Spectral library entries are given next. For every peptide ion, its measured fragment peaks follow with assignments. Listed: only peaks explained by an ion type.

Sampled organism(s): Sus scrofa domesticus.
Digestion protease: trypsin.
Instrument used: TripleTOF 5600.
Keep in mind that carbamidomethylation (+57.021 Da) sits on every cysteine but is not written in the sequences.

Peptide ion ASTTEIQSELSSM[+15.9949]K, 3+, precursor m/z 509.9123
101.07; 73 [Imm-Q] | 131.08; 80 [a2] | 159.08; 80 [b2] | 173.13; 245 [internal LS-CO]
201.12; 108 [internal LS] | 242.11; 88 [b3-H2O] | 294.15; 74 [y2] | 381.18; 191 [y3]
404.21; 229 [y4-CH4SO] | 468.21; 861 [y4] | 472.20; 226 [b5-H2O] | 486.23; 68 [y13^3]
490.22; 244 [b5] | 504.24; 61 [parent-NH3^3] | 519.76; 60 [y9^2] | 581.30; 692 [y5]
585.29; 126 [b6-H2O] | 603.30; 148 [b6] | 685.32; 69 [y12^2] | 710.34; 228 [y6]
733.37; 334 [y7-CH4SO] | 779.37; 115 [y7-H2O] | 797.37; 999 [y7] | 800.38; 61 [b8-H2O]
907.43; 88 [y8-H2O] | 908.40; 81 [y8-NH3] | 925.42; 182 [y8] | 1038.50; 62 [y9]
Confidence in the match: 99%

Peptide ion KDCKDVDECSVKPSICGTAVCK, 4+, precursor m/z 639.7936
129.10; 455 [y1-H2O] | 133.04; 152 [Imm-C(cam)] | 147.11; 202 [y1] | 185.09; 152 [internal PS]
289.13; 202 [y2-H2O] | 290.12; 152 [y2-NH3] | 307.14; 812 [y2] | 390.15; 205 [internal CGTA]
404.16; 240 [b3] | 422.68; 202 [b7-NH3^2] | 477.24; 202 [y4] | 546.76; 230 [y10^2]
587.95; 303 [b15^3] | 619.24; 253 [b10^2] | 635.32; 895 [y6] | 635.55; 404 [parent-NH3^4]
647.29; 258 [b5] | 660.34; 202 [y12^2] | 746.34; 404 [b6] | 795.34; 999 [y7]
861.39; 404 [b7] | 872.41; 202 [b15-H2O^2] | 905.90; 202 [y16^2] | 990.42; 346 [b8]
1031.45; 152 [b18-H2O^2] | 1075.97; 152 [b19^2] | 1092.52; 632 [y10] | 1203.58; 152 [y11-NH3]
1318.55; 152 [b11-H2O] | 1336.57; 253 [b11] | 1566.73; 253 [y14]
Confidence in the match: 99%

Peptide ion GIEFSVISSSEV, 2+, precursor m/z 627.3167
120.08; 384 [Imm-F] | 143.12; 538 [a2] | 171.11; 307 [b2] | 229.12; 685 [y2-H2O]
300.16; 999 [b3] | 334.16; 615 [y3] | 447.22; 680 [b4] | 508.22; 461 [y5]
534.27; 461 [b5] | 615.31; 978 [b6-H2O] | 621.31; 768 [y6] | 633.33; 768 [b6]
720.37; 384 [y7] | 746.40; 768 [b7]
Confidence in the match: 99%

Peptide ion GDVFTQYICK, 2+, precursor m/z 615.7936
120.08; 56 [Imm-F] | 130.09; 12 [y1-NH3] | 147.11; 38 [y1] | 173.05; 28 [b2]
219.15; 52 [internal VF-CO] | 221.13; 17 [internal FT-CO] | 230.11; 53 [internal TQ] | 231.11; 15 [internal FT-H2O]
244.13; 57 [a3] | 247.14; 28 [internal VF] | 249.12; 25 [internal FT] | 272.12; 301 [b3]
274.12; 33 [internal IC] | 289.13; 35 [y2-H2O] | 290.12; 19 [y2-NH3] | 292.13; 16 [internal QY]
307.14; 359 [y2] | 359.17; 31 [internal FTQ-H2O] | 377.18; 44 [internal FTQ] | 391.20; 38 [a4]
393.18; 73 [internal TQY] | 419.19; 47 [b4] | 420.23; 155 [y3] | 437.18; 19 [internal YIC]
471.23; 44 [y7-H2O^2] | 480.24; 62 [y7^2] | 492.24; 19 [a5] | 502.23; 27 [b5-H2O]
506.26; 27 [internal TQYI] | 520.24; 57 [b5] | 520.77; 60 [y8-H2O^2] | 529.77; 42 [y8^2]
540.25; 56 [internal FTQY] | 583.29; 326 [y4] | 606.79; 109 [parent-H2O^2] | 630.28; 29 [b6-H2O]
648.30; 27 [b6] | 694.32; 96 [y5-NH3] | 711.35; 280 [y5] | 793.35; 21 [b7-H2O]
794.38; 26 [y6-H2O] | 795.37; 39 [y6-NH3] | 811.37; 45 [b7] | 812.40; 999 [y6]
906.44; 27 [b8-H2O] | 924.45; 53 [b8] | 941.46; 108 [y7-H2O] | 959.46; 999 [y7]
1058.54; 72 [y8] | 1066.48; 18 [b9-H2O] | 1084.48; 32 [b9]
Confidence in the match: 99%